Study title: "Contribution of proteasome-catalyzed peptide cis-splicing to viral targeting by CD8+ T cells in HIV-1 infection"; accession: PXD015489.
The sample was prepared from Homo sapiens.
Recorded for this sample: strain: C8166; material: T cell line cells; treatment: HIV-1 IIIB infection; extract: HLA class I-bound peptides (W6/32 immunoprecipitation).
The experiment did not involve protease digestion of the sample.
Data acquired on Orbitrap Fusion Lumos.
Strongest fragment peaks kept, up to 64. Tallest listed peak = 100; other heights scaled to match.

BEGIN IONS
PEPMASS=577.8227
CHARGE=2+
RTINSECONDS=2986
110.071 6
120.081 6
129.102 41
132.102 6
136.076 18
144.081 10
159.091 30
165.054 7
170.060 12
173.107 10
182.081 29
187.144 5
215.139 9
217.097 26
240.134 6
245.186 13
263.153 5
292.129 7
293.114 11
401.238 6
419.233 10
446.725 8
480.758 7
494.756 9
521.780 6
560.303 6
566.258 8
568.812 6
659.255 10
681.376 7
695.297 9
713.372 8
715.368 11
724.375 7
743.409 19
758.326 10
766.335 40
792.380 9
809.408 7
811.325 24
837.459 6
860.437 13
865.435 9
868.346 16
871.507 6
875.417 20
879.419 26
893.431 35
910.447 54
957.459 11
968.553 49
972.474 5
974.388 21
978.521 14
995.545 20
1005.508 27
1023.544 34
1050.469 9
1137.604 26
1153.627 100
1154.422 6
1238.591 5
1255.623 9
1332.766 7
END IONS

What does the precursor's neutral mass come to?
Applying (m/z − 1.00728) × 2 yields 1153.631 Da.

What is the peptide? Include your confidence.
WPKPHYTLL, probability 99%

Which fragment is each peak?
- imm H, 110.071
- y1, 132.102
- imm Y, 136.076
- imm W, 159.091
- y2, 245.186
- b7-H2O^2, 446.725
- precursor-H2O^2, 568.812
- internal PKPHYT, 724.375
- y6, 743.409
- b6-NH3, 792.380
- b6, 809.408
- y7, 871.507
- b7-NH3, 893.431
- b7, 910.447
- y8, 968.553
- a8, 995.545
- b8, 1023.544